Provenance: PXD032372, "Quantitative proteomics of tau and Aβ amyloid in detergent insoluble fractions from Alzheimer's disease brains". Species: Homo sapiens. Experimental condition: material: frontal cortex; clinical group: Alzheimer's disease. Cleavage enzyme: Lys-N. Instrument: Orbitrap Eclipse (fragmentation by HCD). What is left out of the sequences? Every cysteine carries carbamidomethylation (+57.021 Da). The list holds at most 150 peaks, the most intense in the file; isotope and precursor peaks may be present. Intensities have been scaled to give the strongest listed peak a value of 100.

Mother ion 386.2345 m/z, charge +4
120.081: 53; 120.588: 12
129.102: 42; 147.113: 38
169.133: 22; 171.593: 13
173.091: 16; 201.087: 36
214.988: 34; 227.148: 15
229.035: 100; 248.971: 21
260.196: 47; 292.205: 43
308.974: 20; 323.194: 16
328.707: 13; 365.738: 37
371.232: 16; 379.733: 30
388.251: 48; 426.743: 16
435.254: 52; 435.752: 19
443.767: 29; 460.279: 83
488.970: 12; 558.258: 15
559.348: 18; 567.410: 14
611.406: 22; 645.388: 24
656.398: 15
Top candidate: KRNVIFQPVAELK
Reliability: 0.99
Mods: none | Theoretical neutral mass: 1540.9089 Da | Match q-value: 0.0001 | Measured neutral mass: 1540.909 Da
Explained peaks:
460.279 → y4
120.081 → immonium F
435.254 → b7-NH3++
260.196 → y2
129.102 → y1-H2O
147.113 → y1
201.087 → AE internal
379.733 → b6++
443.767 → b7++
611.406 → b5
435.752 → b7-NH3++ iso1
559.348 → y5
371.232 → y3-H2O
656.398 → y6
328.707 → y6++